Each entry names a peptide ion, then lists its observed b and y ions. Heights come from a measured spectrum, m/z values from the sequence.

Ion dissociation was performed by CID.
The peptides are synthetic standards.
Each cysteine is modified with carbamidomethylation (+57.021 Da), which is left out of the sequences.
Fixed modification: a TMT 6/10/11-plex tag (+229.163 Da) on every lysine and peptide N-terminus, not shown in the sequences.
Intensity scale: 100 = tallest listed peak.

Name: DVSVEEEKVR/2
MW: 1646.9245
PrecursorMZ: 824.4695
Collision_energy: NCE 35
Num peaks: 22
345.197 19 b1
444.266 13 b2
445.269 4 y5²⁺
531.298 11 b3
559.324 2 y7²⁺
602.840 7 y8²⁺
630.366 9 b4
631.445 21 y3
652.375 100 y9²⁺
687.879 11 b8²⁺
737.414 22 b9²⁺
759.409 19 b5
760.488 35 y4
888.451 16 b6
889.530 28 y5
1017.494 14 b7
1018.573 21 y6
1117.641 8 y7
1204.673 18 y8
1303.742 12 y9
1374.752 4 b8
1473.820 8 b9

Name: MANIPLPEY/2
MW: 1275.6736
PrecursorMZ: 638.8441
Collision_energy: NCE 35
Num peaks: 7
408.177 74 y3
546.291 1 b3
618.313 33 y5
659.375 42 b4
756.428 1 b5
869.512 100 b6
1095.607 2 b8

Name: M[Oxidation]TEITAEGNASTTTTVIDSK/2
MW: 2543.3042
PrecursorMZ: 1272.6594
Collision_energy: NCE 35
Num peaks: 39
376.276 26 y1
377.206 5 b1
463.308 100 y2
478.253 7 b2
578.335 30 y3
607.296 22 b3
641.359 3 y10²⁺
676.877 1 y11²⁺
691.419 34 y4
720.380 20 b4
790.487 18 y5
821.428 14 b5
862.449 4 y15²⁺
891.535 25 y6
892.465 24 b6
969.515 3 y17²⁺
992.583 21 y7
1021.507 53 b7
1078.529 9 b8
1084.560 4 y19²⁺
1093.630 36 y8
1192.572 25 b9
1194.678 36 y9
1263.609 8 b10
1281.710 22 y10
1350.641 9 b11
1352.747 30 y11
1451.689 12 b12
1466.790 12 y12
1523.811 70 y13
1552.736 8 b13
1652.854 32 y14
1653.784 20 b14
1723.891 29 y15
1754.832 4 b15
1824.939 34 y16
1853.900 9 b16
1938.023 20 y17
1966.984 11 b17

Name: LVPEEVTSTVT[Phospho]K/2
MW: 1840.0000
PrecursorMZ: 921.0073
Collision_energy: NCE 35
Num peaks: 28
343.254 41 b1
376.276 100 y1
442.323 76 b2
473.246 29 y6²⁺
522.781 5 y7²⁺
539.375 6 b3
557.290 11 y2
587.302 7 y8²⁺
651.823 6 y9²⁺
656.358 3 y3
668.418 10 b4
700.350 13 y10²⁺
749.884 23 y11²⁺
757.406 15 y4
797.461 18 b5
844.438 20 y5
896.529 29 b6
945.486 8 y6
997.577 14 b7
1044.554 9 y7
1084.609 6 b8
1173.597 7 y8
1185.656 8 b9
1284.725 15 b10
1302.639 36 y9
1399.692 46 y10
1465.739 15 b11
1498.760 6 y11

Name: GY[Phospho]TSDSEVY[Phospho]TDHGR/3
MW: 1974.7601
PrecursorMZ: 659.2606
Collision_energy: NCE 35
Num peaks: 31
185.103 2 y3²⁺
232.140 18 y2
242.617 2 y4²⁺
287.192 5 b1
293.141 8 y5²⁺
369.199 42 y3
414.655 24 y6²⁺
464.190 63 y7²⁺
484.226 27 y4
528.711 23 y8²⁺
530.221 23 b2
572.227 82 y9²⁺
585.274 68 y5
629.740 68 y10²⁺
631.269 77 b3
673.256 6 y11²⁺
718.301 21 b4
723.780 4 y12²⁺
828.304 100 y6
833.328 84 b5
845.295 9 y13²⁺
872.821 15 b12²⁺
901.331 22 b13²⁺
920.360 20 b6
927.372 40 y7
1049.403 44 b7
1056.415 6 y8
1143.447 12 y9
1148.471 12 b8
1391.501 2 b9
1607.575 2 b11

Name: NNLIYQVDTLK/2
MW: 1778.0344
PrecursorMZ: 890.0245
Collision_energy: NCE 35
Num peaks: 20
344.213 9 b1
376.276 34 y1
458.256 26 b2
489.360 11 y2
571.340 61 b3
590.407 100 y3
684.424 69 b4
705.434 34 y4
804.503 27 y5
847.488 31 b5
932.561 24 y6
975.546 29 b6
1074.615 20 b7
1095.625 76 y7
1189.641 71 b8
1208.709 29 y8
1290.689 8 b9
1321.793 9 y9
1403.773 9 b10
1435.836 8 y10

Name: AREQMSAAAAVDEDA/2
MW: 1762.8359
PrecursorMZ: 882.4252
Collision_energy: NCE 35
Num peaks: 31
301.207 4 b1
334.124 4 y3
449.151 2 y4
457.308 2 b2
502.263 7 b7²⁺
537.782 9 b8²⁺
548.220 5 y5
573.300 26 b9²⁺
586.351 4 b3
608.819 26 b10²⁺
619.257 6 y6
658.353 20 b11²⁺
690.294 5 y7
714.410 5 b4
715.867 65 b12²⁺
732.325 7 y14²⁺
761.331 5 y8
780.388 19 b13²⁺
832.368 9 y9
837.901 100 b14²⁺
845.450 5 b5
919.400 2 y10
932.482 5 b6
1003.519 8 b7
1074.556 14 b8
1145.594 12 b9
1178.499 2 y12
1216.631 7 b10
1315.699 4 b11
1430.726 2 b12
1463.643 2 y14

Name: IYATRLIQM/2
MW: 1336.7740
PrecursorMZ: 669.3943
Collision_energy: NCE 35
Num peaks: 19
278.117 3 y2
343.254 29 b1
391.201 2 y3
417.755 20 b5²⁺
474.297 9 b6²⁺
504.285 5 y4
506.318 15 b2
530.839 25 b7²⁺
577.355 17 b3
594.869 100 b8²⁺
660.386 43 y5
678.402 5 b4
761.434 11 y6
832.471 20 y7
834.503 5 b5
947.588 5 b6
995.534 89 y8
1060.672 14 b7
1188.730 2 b8

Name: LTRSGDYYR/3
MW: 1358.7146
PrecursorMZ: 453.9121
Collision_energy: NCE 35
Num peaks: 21
175.119 14 y1
251.126 1 y3²⁺
300.705 11 b3²⁺
337.151 5 y5²⁺
338.182 5 y2
343.254 6 b1
344.221 3 b4²⁺
372.732 4 b5²⁺
380.667 3 y6²⁺
430.245 100 b6²⁺
444.302 22 b2
458.717 1 y7²⁺
501.246 49 y3
509.241 4 y8²⁺
511.777 18 b7²⁺
593.309 28 b8²⁺
600.403 3 b3
616.273 6 y4
673.294 7 y5
760.326 7 y6
1022.547 1 b7

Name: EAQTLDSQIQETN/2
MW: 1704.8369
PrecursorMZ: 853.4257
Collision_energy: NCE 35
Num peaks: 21
359.213 14 b1
363.151 8 y3
430.250 5 b2
491.210 26 y4
558.308 18 b3
604.294 22 y5
659.356 14 b4
732.352 10 y6
772.440 74 b5
819.384 22 y7
887.467 36 b6
934.411 41 y8
974.499 18 b7
1047.495 7 y9
1102.558 44 b8
1148.543 10 y10
1215.642 100 b9
1276.602 3 y11
1343.700 33 b10
1347.639 5 y12
1472.743 19 b11

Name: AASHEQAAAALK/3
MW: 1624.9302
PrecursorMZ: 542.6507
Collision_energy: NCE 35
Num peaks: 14
372.244 6 b2
376.276 2 y1
451.287 2 y7²⁺
515.808 4 y8²⁺
533.778 100 b9²⁺
560.397 67 y3
569.296 90 b10²⁺
596.335 12 b4
625.838 26 b11²⁺
631.434 56 y4
702.471 32 y5
725.378 10 b5
773.508 15 y6
901.567 2 y7

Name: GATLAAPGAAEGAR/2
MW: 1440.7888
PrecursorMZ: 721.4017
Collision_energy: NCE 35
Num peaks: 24
287.192 11 b1
303.178 22 y3
358.229 17 b2
432.220 2 y4
459.276 31 b3
503.257 3 y5
572.361 45 b4
574.294 3 y6
631.316 5 y7
643.398 100 b5
714.435 29 b6
728.369 43 y8
799.406 38 y9
811.488 1 b7
868.509 4 b8
870.443 49 y10
939.546 8 b9
983.527 22 y11
1010.583 6 b10
1084.575 21 y12
1139.626 18 b11
1155.612 7 y13
1196.647 3 b12
1267.684 7 b13